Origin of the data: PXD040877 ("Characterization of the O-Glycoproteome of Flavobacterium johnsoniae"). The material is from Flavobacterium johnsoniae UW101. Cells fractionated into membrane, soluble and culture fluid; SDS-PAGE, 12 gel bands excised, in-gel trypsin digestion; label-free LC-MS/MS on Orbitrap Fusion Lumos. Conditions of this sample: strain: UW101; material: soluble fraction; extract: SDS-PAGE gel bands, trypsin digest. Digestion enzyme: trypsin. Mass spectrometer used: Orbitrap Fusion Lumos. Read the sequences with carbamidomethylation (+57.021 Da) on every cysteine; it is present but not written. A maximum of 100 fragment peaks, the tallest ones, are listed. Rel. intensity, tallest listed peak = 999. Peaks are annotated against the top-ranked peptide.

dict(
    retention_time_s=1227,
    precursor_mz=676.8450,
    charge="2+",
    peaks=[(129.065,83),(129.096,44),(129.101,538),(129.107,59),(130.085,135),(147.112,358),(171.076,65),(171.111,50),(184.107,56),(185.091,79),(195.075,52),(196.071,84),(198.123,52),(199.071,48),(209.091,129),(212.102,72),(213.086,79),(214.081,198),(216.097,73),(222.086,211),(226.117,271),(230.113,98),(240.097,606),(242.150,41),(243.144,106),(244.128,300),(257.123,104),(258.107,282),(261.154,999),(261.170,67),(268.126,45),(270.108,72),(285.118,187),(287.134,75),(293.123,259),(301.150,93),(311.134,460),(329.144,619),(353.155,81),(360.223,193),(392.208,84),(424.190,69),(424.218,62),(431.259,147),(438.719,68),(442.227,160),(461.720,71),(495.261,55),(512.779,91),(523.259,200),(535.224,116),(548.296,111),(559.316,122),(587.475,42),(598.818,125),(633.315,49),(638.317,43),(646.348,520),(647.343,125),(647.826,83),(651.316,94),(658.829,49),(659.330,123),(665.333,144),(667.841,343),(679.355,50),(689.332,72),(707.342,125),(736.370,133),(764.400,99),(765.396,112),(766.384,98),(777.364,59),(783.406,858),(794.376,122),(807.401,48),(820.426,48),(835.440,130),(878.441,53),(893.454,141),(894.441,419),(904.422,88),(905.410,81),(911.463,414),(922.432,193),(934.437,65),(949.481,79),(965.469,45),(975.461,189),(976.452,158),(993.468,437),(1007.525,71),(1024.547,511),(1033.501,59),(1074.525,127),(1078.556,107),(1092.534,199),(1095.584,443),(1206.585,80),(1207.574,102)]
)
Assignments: 129.065 is a1, 129.101 is y1-H2O, 130.085 is y1-NH3, 147.112 is y1, 171.111 is int. AV, 216.097 is int. SQ, 230.113 is a2, 240.097 is b2-H2O, 242.150 is int. LQ, 243.144 is y2-H2O, 244.128 is y2-NH3, 258.107 is b2, 261.154 is y2, 287.134 is int. SQA, 301.150 is a3, 311.134 is b3-H2O, 329.144 is b3, 353.155 is int. QHS, 360.223 is y3, 392.208 is y7++, 424.190 is int. HSQA, 424.218 is b4-H2O, 431.259 is y4, 442.227 is b4, 461.720 is b8++, 512.779 is y9++, 548.296 is y10++, 559.316 is y5, 598.818 is y11++, 646.348 is y6, 667.841 is precursor-H2O++, 689.332 is b6-H2O, 707.342 is b6, 765.396 is y7-H2O, 766.384 is y7-NH3, 783.406 is y7, 794.376 is b7, 893.454 is y8-H2O, 894.441 is y8-NH3, 904.422 is b8-H2O, 905.410 is b8-NH3, 911.463 is y8, 922.432 is b8, 965.469 is a9, 975.461 is b9-H2O, 976.452 is b9-NH3, 993.468 is b9, 1007.525 is y9-NH3, 1024.547 is y9, 1074.525 is b10-H2O, 1078.556 is y10-NH3, 1092.534 is b10, 1095.584 is y10, 1206.585 is b11
Putative peptide: [+42.0106]-NTALQHSQAVNK [85%]; anything else [15%]
Modified residues: acetylation on the N-terminus
Theoretical neutral mass: 1351.6844 Da
Share of listed intensity explained: 74%
Cleavages seen: 11 of 11
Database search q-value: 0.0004
Measured neutral mass: 1351.675 Da